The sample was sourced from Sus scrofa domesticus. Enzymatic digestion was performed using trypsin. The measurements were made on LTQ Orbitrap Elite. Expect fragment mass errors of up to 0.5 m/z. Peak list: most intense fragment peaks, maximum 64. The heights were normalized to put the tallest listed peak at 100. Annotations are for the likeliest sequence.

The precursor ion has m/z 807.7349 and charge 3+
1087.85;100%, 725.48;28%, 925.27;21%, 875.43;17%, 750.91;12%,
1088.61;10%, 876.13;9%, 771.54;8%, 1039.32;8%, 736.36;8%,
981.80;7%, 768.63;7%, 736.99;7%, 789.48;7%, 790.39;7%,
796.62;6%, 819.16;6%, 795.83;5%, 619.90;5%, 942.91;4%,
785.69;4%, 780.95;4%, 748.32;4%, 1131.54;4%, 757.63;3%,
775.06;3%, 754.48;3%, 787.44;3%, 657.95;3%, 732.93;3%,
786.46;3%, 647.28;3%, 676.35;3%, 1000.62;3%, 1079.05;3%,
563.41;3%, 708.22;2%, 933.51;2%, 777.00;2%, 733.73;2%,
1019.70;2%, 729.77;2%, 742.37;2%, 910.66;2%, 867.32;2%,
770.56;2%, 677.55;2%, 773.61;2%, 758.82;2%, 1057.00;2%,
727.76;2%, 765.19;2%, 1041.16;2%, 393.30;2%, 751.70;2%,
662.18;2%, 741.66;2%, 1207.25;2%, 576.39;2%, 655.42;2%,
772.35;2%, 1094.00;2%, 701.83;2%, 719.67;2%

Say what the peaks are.
y20^2 1087.85
y20^3 725.48
y17^2 925.27
y16^2 875.43
y14^2 768.63
y11^2 619.90
y13^2 732.93
y12^2 676.35
b18^2 933.51

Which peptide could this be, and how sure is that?
C[Carbamidomethyl]SPDLVLTALLSDNHGATYAFR, 99%

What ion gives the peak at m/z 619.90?
m/z 619.90, ion y11^2, the last 11 residues (SDNHGATYAFR), charge 2+.

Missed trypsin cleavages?
There are none.